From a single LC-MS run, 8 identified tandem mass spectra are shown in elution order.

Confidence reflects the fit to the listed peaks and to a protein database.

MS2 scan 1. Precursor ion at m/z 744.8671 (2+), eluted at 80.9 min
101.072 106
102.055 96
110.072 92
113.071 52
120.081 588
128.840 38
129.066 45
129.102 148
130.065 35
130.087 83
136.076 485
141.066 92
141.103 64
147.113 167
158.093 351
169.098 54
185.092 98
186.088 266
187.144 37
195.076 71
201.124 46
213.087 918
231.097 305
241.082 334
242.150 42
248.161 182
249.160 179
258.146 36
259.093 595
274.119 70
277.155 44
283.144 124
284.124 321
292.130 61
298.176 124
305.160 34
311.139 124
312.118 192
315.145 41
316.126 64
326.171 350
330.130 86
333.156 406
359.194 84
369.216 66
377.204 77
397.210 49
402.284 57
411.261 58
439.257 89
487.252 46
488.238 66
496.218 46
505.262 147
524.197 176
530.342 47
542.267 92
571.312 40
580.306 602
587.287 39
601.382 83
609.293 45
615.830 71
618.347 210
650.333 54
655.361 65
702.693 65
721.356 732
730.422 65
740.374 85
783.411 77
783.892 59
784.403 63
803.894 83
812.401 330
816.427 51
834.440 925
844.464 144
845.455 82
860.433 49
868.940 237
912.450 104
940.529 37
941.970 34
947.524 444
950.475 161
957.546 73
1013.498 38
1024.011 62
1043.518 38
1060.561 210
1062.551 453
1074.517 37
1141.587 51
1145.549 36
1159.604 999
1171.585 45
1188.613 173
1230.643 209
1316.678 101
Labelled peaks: 147.113 [y1 +K] | 248.161 [y2 +T] | 377.204 [y3 +E] | 505.262 [y4 +Q] | 618.347 [y5 +L] | 721.356 [y6 +C] | 834.440 [y7 +L] | 947.524 [y8 +I] | 1062.551 [y9 +D] | 1159.604 [y10 +P] | 580.306 [y10^2] | 1230.643 [y11 +A] | 615.830 [y11^2] | 259.093 [b2 +EE] | 330.130 [b3 +A] | 129.102 [y1-H2O] | 130.087 [y1-NH3] | 359.194 [y3-H2O] | 487.252 [y4-H2O] | 488.238 [y4-NH3] | 816.427 [y7-H2O] | 1141.587 [y10-H2O] | 241.082 [b2-H2O] | 312.118 [b3-H2O] | 524.197 [b5-H2O] | 102.055 [a1] | 231.097 [a2] | 141.103 [int AP-CO] | 169.098 [int AP] | 185.092 [int PD-CO] | 213.087 [int PD] | 242.150 [int LQ] | 284.124 [int APD] | 326.171 [int PDI] | 397.210 [int APDI] | 439.257 [int PDIL] | 542.267 [int PDILC] | 101.072 [imm. Q]
Proposed sequence: EEAPDILCLQETK
P(correct): 99%
Competing matches: none in contention
Elemental formula: C63H105N15O24S
Mass error: +1.3 ppm
Observed mass: 1487.720 Da

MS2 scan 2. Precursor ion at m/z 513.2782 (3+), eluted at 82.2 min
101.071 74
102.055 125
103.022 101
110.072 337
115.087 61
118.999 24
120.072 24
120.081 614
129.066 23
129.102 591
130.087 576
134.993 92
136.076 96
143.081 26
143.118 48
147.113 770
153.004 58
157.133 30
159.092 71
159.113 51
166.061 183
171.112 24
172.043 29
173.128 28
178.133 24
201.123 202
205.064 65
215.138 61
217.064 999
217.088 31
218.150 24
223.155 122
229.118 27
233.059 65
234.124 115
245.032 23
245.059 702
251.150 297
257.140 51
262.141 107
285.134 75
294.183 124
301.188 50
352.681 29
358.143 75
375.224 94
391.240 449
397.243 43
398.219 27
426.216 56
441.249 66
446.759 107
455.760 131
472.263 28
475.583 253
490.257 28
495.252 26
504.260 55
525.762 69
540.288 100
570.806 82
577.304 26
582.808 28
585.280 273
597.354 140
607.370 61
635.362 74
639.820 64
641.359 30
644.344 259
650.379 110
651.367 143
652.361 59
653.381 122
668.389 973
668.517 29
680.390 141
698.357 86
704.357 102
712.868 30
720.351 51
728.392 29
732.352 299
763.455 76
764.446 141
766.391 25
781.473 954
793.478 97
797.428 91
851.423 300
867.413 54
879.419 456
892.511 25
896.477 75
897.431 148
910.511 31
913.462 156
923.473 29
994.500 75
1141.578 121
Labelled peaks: 147.113 [y1 +K] | 262.141 [y2 +D] | 375.224 [y3 +L] | 490.257 [y4 +D] | 766.391 [y6 +LY] | 570.806 [y9^2 +AFR] | 644.344 [y10^2 +F] | 712.868 [y11^2 +H] | 475.583 [y11^3] | 251.150 [b2 +LH] | 398.219 [b3 +F] | 129.102 [y1-H2O] | 130.087 [y1-NH3] | 704.357 [y11-NH3^2] | 223.155 [a2] | 110.072 [imm. H] | 120.081 [imm. F] | 136.076 [imm. Y]
Proposed sequence: LHFAFRLYDLDK
P(correct): 99%
Competing matches: none in contention
Elemental formula: C74H108N18O18
Mass error: +2.5 ppm
Observed mass: 1536.813 Da

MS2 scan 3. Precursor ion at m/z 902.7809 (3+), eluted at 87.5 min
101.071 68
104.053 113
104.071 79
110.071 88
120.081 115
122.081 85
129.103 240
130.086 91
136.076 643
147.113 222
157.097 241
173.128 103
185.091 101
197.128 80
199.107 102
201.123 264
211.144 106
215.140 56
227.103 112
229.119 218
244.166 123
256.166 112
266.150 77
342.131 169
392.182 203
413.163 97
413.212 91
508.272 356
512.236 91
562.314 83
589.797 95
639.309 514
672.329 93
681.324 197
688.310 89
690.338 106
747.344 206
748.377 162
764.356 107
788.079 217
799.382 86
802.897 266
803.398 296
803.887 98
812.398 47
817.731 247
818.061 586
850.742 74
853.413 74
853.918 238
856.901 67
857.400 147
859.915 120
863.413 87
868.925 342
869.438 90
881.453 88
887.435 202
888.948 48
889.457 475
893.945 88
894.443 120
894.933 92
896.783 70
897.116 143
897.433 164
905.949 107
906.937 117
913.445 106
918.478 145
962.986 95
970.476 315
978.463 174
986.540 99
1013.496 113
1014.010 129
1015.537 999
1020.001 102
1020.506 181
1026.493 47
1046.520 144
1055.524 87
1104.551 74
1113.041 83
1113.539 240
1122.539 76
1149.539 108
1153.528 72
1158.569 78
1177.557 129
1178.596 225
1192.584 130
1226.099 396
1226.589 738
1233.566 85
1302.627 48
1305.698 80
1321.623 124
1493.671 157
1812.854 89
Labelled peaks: 147.113 [y1 +K] | 413.212 [y3 +HE] | 639.309 [y5 +PE] | 905.949 [y17^2] | 970.476 [y18^2 +E] | 1020.001 [y19^2 +V] | 1055.524 [y20^2 +A] | 1113.041 [y21^2 +D] | 1177.557 [y22^2 +E] | 817.731 [y23^3 +P] | 157.097 [b2 +GV] | 256.166 [b3 +V] | 130.086 [y1-NH3] | 897.433 [y17-NH3^2] | 1046.520 [y20-H2O^2] | 129.103 [a2] | 896.783 [parent-H2O^3] | 342.131 [int PED] | 512.236 [int PEDAV] | 110.071 [imm. H] | 818.061 [y23^3 isotope] | 897.116 [parent-H2O^3 isotope] | 1020.506 [y19^2 isotope]
Proposed sequence: GVVPEDAVETLAGSLGTREADPEHEK
P(correct): 90%
Competing matches: none in contention
Elemental formula: C114H184N32O44
Mass error: +2.4 ppm
Observed mass: 2705.321 Da

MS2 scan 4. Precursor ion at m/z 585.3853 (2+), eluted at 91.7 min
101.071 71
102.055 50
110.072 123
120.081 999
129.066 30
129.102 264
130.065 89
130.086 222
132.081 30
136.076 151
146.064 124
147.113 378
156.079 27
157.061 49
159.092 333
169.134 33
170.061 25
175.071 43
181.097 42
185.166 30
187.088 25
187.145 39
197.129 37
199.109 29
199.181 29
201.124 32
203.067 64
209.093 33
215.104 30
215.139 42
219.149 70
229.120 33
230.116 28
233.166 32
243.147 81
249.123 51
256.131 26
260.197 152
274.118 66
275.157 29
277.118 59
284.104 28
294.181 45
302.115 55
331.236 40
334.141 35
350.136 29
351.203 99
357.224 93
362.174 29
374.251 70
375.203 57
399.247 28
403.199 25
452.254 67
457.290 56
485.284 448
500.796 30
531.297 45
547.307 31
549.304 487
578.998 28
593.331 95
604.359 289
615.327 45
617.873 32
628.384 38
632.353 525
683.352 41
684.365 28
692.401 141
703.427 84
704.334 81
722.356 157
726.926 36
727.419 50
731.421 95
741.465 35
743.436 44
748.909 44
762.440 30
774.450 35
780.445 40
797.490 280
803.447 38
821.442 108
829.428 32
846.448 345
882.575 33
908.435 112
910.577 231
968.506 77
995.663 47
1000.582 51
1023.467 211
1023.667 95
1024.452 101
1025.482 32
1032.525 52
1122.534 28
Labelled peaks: 147.113 [y1 +K] | 260.197 [y2 +L] | 215.139 [b2 +TL] | 797.490 [b7] | 399.247 [b7^2] | 910.577 [b8 +I] | 1023.667 [b9 +L] | 129.102 [y1-H2O] | 130.086 [y1-NH3] | 197.129 [b2-H2O] | 187.145 [a2] | 882.575 [a8] | 995.663 [a9] | 102.055 [imm. E]
Proposed sequence: TLRLLAEILK
P(correct): 90%
Competing matches: none in contention
Elemental formula: C54H100N14O14
Mass error: +1.5 ppm
Observed mass: 1168.756 Da

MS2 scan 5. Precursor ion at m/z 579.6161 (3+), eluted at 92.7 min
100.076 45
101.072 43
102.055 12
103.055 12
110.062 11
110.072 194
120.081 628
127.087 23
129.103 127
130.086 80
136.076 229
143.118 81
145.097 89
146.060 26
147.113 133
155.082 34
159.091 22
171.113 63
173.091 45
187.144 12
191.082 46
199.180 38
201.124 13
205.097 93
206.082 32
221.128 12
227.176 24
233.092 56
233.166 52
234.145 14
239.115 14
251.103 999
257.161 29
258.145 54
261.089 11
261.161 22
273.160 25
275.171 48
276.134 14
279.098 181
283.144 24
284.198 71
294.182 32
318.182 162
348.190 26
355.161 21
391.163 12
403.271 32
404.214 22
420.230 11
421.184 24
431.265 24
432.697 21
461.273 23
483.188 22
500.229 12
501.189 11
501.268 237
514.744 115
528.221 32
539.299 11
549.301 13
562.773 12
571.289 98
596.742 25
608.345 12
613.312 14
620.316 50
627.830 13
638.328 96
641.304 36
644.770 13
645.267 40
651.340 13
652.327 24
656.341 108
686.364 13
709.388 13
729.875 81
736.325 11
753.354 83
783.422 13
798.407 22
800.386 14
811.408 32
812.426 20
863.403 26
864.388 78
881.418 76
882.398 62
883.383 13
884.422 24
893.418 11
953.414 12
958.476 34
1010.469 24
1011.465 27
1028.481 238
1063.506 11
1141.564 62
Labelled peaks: 147.113 [y1 +K] | 275.171 [y2 +Q] | 404.214 [y3 +E] | 501.268 [y4 +P] | 638.328 [y5 +H] | 753.354 [y6 +D] | 881.418 [y7 +Q] | 1028.481 [y8 +F] | 514.744 [y8^2] | 1141.564 [y9 +L] | 571.289 [y9^2] | 627.830 [y10^2 +L] | 656.341 [y11^2 +G] | 729.875 [y12^2 +F] | 811.408 [y13^2 +Y] | 279.098 [b2 +DY] | 483.188 [b4 +FG] | 129.103 [y1-H2O] | 130.086 [y1-NH3] | 257.161 [y2-H2O] | 258.145 [y2-NH3] | 620.316 [y5-H2O] | 736.325 [y6-NH3] | 863.403 [y7-H2O] | 864.388 [y7-NH3] | 432.697 [y7-NH3^2] | 1010.469 [y8-H2O] | 1011.465 [y8-NH3] | 562.773 [y9-NH3^2] | 261.089 [b2-H2O] | 251.103 [a2] | 143.118 [int GL-CO] | 171.113 [int GL] | 199.180 [int LL-CO] | 205.097 [int FG] | 227.176 [int LL] | 233.166 [int LF-CO] | 261.161 [int LF] | 276.134 [int FQ] | 284.198 [int GLL] | 318.182 [int FGL] | 355.161 [int PEQ] | 391.163 [int FQD] | 431.265 [int FGLL] | 528.221 [int FQDH] | 101.072 [imm. Q] | 102.055 [imm. E] | 110.072 [imm. H] | 120.081 [imm. F] | 136.076 [imm. Y]
Proposed sequence: DYFGLLFQDHPEQK
P(correct): 99%
Competing matches: none in contention
Elemental formula: C81H113N19O24
Mass error: +3.4 ppm
Observed mass: 1735.826 Da

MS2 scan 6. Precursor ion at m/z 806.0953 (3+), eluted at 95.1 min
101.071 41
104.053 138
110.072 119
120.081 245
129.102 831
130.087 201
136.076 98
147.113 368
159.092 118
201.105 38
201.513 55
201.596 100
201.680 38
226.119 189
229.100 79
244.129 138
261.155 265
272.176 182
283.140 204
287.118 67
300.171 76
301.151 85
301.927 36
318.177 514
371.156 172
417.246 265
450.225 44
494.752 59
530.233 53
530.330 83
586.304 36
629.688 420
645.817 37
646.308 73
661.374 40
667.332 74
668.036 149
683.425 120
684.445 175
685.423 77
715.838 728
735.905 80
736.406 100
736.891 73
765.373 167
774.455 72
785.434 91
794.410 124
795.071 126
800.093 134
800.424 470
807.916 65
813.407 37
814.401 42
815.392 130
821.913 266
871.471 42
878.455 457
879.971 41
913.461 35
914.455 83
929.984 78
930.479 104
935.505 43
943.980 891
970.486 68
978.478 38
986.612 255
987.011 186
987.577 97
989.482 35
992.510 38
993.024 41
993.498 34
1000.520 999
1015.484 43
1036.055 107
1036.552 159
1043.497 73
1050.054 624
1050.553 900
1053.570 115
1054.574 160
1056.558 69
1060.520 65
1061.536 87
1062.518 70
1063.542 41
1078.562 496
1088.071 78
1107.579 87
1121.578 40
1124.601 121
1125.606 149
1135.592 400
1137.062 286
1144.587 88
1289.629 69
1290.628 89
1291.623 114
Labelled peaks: 147.113 [y1 +K] | 261.155 [y2 +N] | 318.177 [y3 +G] | 417.246 [y4 +V] | 530.330 [y5 +L] | 661.374 [y6 +M] | 774.455 [y7 +I] | 986.612 [y9 +VI] | 668.036 [y18^3] | 300.171 [b2 +WI] | 1015.484 [b8] | 715.838 [b12^2] | 765.373 [b13^2 +V] | 821.913 [b14^2 +I] | 878.455 [b15^2 +I] | 943.980 [b16^2 +M] | 1000.520 [b17^2 +L] | 1050.054 [b18^2 +V] | 1078.562 [b19^2 +G] | 1135.592 [b20^2 +N] | 129.102 [y1-H2O] | 130.087 [y1-NH3] | 244.129 [y2-NH3] | 301.151 [y3-NH3] | 993.024 [y18-NH3^2] | 813.407 [b14-NH3^2] | 272.176 [a2] | 800.093 [parent-H2O^3] | 800.424 [parent-NH3^3] | 104.053 [imm. M] | 159.092 [imm. W] | 1050.553 [b18^2 isotope]
Proposed sequence: WIDDVRTERGSDVIIMLVGNK
P(correct): 99%
Competing matches: none in contention
Elemental formula: C105H174N30O33S
Mass error: +2.5 ppm
Observed mass: 2415.264 Da

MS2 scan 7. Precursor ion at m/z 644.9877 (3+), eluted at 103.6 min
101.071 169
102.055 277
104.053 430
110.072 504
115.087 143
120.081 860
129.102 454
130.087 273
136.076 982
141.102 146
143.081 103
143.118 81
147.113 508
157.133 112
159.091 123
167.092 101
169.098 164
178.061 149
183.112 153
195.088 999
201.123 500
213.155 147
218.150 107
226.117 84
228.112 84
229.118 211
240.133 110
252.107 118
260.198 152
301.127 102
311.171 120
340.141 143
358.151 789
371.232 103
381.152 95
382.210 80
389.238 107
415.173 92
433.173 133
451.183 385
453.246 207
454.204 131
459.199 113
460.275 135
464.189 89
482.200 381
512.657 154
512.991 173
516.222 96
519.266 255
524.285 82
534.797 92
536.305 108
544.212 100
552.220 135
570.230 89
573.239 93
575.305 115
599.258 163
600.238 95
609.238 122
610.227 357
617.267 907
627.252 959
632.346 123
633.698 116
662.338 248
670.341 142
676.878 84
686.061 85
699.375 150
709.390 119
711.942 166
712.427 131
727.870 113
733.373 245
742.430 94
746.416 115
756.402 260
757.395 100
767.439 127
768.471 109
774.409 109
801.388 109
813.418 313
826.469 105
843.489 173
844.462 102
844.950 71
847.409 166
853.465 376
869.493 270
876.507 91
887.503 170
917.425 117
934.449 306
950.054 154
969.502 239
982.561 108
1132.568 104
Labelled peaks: 147.113 [y1 +K] | 260.198 [y2 +I] | 389.238 [y3 +E] | 536.305 [y4 +F] | 699.375 [y5 +Y] | 813.418 [y6 +N] | 969.502 [y8 +GV] | 1132.568 [y9 +Y] | 670.341 [b6] | 801.388 [b7 +M] | 129.102 [y1-H2O] | 130.087 [y1-NH3] | 371.232 [y3-H2O] | 157.133 [a2] | 101.071 [imm. Q] | 102.055 [imm. E] | 104.053 [imm. M] | 120.081 [imm. F] | 136.076 [imm. Y]
Proposed sequence: IAQDLEMYGVNYFEIK
P(correct): 99%
Competing matches: none in contention
Elemental formula: C89H133N19O27S
Mass error: +3.8 ppm
Observed mass: 1931.941 Da
Likely co-fragmented peptide: EVFIRELISNASDALEK, charge 3, m/z 645.35; its peaks: 229.118 [b2] | 460.275 [y4] | 575.305 [y5] | 662.338 [y6] | 733.373 [y7] | 887.503 [b7] | 934.449 [y9]

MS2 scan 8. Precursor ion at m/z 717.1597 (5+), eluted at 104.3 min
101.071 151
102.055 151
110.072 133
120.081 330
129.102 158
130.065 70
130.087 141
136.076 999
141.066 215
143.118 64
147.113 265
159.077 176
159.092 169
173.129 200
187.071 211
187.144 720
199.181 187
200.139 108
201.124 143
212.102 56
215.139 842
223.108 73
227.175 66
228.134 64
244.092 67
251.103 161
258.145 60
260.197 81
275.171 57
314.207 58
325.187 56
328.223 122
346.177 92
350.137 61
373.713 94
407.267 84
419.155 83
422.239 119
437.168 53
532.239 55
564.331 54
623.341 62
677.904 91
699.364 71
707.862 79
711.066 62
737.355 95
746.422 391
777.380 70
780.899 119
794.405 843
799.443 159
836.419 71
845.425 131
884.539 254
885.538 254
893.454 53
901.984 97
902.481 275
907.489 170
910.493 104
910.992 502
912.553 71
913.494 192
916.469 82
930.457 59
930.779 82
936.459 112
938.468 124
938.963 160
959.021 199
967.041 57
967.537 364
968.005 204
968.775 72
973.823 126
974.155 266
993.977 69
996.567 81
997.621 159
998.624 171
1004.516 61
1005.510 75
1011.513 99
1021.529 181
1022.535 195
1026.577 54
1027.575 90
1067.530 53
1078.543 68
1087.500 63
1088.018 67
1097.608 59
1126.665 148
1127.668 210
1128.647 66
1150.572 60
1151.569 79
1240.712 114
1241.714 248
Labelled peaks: 147.113 [y1 +K] | 275.171 [y2 +Q] | 422.239 [y3 +F] | 325.187 [y5^2 +NI] | 746.422 [y6 +P] | 373.713 [y6^2] | 996.567 [y8 +HI] | 1097.608 [y9 +T] | 699.364 [y11^2 +YH] | 780.899 [y12^2 +Y] | 845.425 [y13^2 +E] | 938.468 [y14^2 +W] | 973.823 [y22^3] | 1011.513 [y23^3 +I] | 187.071 [b2 +AD] | 350.137 [b3 +Y] | 437.168 [b4 +S] | 129.102 [y1-H2O] | 130.087 [y1-NH3] | 258.145 [y2-NH3] | 836.419 [y13-H2O^2] | 993.977 [y15-NH3^2] | 419.155 [b4-H2O] | 532.239 [b5-H2O] | 159.077 [a2] | 314.207 [int SLI] | 101.071 [imm. Q] | 102.055 [imm. E] | 110.072 [imm. H] | 120.081 [imm. F] | 136.076 [imm. Y] | 159.092 [imm. W] | 938.963 [y14^2 isotope] | 974.155 [y22^3 isotope]
Proposed sequence: ADYSLILQRFNQEQWEYYHTHIPNIFQK
P(correct): 99%
Competing matches: none in contention
Elemental formula: C167H237N43O46
Mass error: +2.6 ppm
Observed mass: 3580.762 Da
Likely co-fragmented peptide: TLIPRGVFLENLGNTDFIK, charge 3, m/z 716.40; its peaks: 215.139 [b2] | 260.197 [y2] | 328.223 [b3] | 407.267 [y3] | 623.341 [y5] | 794.405 [y7] | 884.539 [b8] | 907.489 [y8] | 997.621 [b9] | 1021.529 [y9] | 1126.665 [b10] | 1150.572 [y10] | 1240.712 [b11]

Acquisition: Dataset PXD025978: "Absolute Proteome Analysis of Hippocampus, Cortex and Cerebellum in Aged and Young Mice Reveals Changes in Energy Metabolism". The analysed material came from Mus musculus. Sample details: strain: C57BL/10J; extract: SDS lysate, MED FASP LysC and trypsin digest. Peptides were produced with trypsin as the protease. Acquired on Q Exactive HF with HCD.